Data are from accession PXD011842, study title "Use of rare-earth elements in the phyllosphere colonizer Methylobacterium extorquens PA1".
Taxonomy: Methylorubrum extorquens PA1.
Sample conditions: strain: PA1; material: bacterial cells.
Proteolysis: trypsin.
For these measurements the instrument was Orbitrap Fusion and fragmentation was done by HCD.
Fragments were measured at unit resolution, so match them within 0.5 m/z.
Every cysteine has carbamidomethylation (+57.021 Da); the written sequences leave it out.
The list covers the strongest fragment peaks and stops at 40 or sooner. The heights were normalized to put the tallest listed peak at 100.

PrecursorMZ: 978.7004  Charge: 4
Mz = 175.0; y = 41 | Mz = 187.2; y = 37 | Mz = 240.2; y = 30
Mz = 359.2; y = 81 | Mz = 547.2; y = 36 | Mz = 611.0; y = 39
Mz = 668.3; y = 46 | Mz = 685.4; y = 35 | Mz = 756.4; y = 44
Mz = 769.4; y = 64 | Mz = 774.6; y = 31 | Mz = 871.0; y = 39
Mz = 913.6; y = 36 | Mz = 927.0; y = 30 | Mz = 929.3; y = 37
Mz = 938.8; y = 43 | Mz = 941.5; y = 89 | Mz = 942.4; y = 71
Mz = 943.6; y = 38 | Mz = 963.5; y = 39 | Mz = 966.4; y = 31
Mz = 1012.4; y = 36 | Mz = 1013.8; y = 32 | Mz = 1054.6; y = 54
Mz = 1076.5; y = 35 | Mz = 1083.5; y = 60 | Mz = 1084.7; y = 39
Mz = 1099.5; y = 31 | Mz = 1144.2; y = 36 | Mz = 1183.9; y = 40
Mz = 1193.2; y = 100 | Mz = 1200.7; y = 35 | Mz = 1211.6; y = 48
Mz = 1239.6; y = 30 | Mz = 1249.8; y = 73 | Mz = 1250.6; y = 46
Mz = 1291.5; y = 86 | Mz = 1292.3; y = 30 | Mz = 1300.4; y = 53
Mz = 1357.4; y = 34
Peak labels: 175.0 [y(1)+]; 668.3 [y(4)+]; 769.4 [y(5)+]; 941.5 [y(7)+]; 1012.4 [y(8)+]; 1099.5 [y(9)+]; 1200.7 [y(10)+]; 871.0 [y(15)++]; 1083.5 [y(28)+++]; 1211.6 [b(12)+]; 1249.8 [b(22)++]; 1300.4 [b(23)++]
Shortlist:
  IGEVHEGAATMDWMEQEQERGITITSAATTCFWR | very likely, 90%
Mods: only the fixed ones
Formula: C167H255N47O56S3
Theoretical neutral mass: 3910.7713 Da
Share of listed intensity explained: 33%
Source protein: Elongation factor G (fusA, A9W4P8)
Species: Methylorubrum extorquens
Precursor neutral mass: 3910.772 Da
Order not shown by the fragments: I1-E6, G7-D12, W13-E19, R20-I22, A28-T29, C31-W33